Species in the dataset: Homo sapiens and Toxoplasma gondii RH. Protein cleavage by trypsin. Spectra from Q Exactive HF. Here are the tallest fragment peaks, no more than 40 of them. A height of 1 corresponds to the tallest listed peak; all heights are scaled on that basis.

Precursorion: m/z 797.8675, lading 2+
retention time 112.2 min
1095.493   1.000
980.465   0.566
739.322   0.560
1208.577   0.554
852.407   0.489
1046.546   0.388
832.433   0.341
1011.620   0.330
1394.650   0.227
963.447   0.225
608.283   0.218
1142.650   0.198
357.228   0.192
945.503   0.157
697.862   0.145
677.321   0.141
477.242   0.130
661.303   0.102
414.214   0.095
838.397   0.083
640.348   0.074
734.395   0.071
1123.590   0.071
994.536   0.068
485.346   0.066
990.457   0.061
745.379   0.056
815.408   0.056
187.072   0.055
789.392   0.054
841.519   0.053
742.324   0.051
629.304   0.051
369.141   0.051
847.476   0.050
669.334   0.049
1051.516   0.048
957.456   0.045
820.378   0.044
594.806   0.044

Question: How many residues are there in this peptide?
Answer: Length: 14 residues.

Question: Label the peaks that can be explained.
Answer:
int GE 187.07
b4-H2O 369.14
y4 477.24
y5 608.28
y6 739.32
b8-H2O 838.40
y7 852.41
y8-NH3 963.45
y8 980.47
y9 1095.49
y10 1208.58
y12 1394.65

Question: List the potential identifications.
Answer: EAGELDQLMMSSQR (0.99)

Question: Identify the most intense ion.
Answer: The signal at m/z 1095.493 is annotated y9: the last 9 residues (DQLMMSSQR), charge 1+.

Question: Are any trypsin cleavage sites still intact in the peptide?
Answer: Zero missed sites.

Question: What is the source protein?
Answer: AP2 domain transcription factor AP2X-7 (BN1205_031045, V4ZAZ4, Toxoplasma gondii), residues 585 to 598.

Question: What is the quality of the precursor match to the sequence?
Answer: A theoretical m/z of 797.8636 puts the error at +4.9 ppm.